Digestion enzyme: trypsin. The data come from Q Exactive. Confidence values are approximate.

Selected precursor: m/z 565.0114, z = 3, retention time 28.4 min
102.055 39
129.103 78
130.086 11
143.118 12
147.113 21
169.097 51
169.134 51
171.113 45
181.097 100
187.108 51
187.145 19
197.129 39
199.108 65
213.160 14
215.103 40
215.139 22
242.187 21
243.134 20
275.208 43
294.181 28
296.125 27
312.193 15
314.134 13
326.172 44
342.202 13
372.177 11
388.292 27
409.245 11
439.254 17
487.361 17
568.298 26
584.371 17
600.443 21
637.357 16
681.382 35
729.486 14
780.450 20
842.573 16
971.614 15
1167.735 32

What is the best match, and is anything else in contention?
VDPTIPVELELVIKK
Confidence: 99%

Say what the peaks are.
147.113 (y1); 275.208 (y2); 388.292 (y3); 487.361 (y4); 600.443 (y5); 729.486 (y6); 842.573 (y7); 971.614 (y8); 1167.735 (y10); 584.371 (y10 2+); 215.103 (b2); 129.103 (y1-H2O); 130.086 (y1-NH3); 187.108 (a2); 294.181 (int. PTI-H2O); 296.125 (int. DPT-H2O); 312.193 (int. PTI); 314.134 (int. DPT); 326.172 (int. PVE); 342.202 (int. VEL); 372.177 (int. ELE); 409.245 (int. PTIP); 439.254 (int. IPVE); 568.298 (int. PVELE); 637.357 (int. PTIPVE); 681.382 (int. PVELEL); 102.055 (immonium E)